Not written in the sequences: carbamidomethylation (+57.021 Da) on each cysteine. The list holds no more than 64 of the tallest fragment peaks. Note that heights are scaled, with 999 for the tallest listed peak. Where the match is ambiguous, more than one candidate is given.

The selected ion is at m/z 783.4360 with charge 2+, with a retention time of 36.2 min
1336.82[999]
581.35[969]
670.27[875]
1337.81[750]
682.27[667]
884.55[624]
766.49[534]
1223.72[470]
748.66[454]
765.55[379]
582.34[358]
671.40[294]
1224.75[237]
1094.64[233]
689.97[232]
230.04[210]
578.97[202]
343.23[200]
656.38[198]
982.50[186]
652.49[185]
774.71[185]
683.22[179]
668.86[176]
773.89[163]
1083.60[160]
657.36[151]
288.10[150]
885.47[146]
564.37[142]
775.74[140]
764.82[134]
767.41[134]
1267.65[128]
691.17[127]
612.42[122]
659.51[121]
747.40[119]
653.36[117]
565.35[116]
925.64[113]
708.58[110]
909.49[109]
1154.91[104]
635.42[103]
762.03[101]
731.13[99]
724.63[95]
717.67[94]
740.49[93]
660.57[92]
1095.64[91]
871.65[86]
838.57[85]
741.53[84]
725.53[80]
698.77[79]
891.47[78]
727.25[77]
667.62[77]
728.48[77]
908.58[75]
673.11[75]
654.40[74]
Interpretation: NAIIATGSRPIELPN
Est. probability: 0.99
Modifications: none; Elemental formula: C68H116N20O22; Explained intensity: 43%; Backbone bonds with an ion: 9 of 14; From protein: Dihydrolipoyl dehydrogenase (pdhD, P21880); Location: 142-156; Protein's organism: Bacillus subtilis; Observed mass: 1564.857 Da; Termini: one end was not made by the enzyme
Fragment annotation:
mz,ion
230.04,y2
343.23,y3
682.27,y6
838.57,y7
925.64,y8
982.50,y9
1083.60,y10
1267.65,y12
884.55,b9
1094.64,b11
1223.72,b12
612.42,b12²⁺
1336.82,b13
668.86,b13²⁺
908.58,y8-NH3
717.67,b14²⁺ or y14-H2O²⁺
774.71,parent-H2O²⁺
683.22,y6 isotope
885.47,b9 isotope
1095.64,b11 isotope
1224.75,b12 isotope
1337.81,b13 isotope

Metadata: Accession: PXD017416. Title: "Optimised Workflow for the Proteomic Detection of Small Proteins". The origin of the sample is Bacillus subtilis subsp. subtilis str. 168. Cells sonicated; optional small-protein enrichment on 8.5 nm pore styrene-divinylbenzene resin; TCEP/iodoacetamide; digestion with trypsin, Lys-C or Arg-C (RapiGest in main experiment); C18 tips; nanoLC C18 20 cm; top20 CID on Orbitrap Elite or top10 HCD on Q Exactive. Conditions of this sample: strain: 168 trp+; material: cells (intracellular proteins); extract: Lys-C digest; method: LTQ Orbitrap Elite, CID. Digestion enzyme: trypsin. Fragmented using CID. Fragment m/z values are accurate only to about 0.5.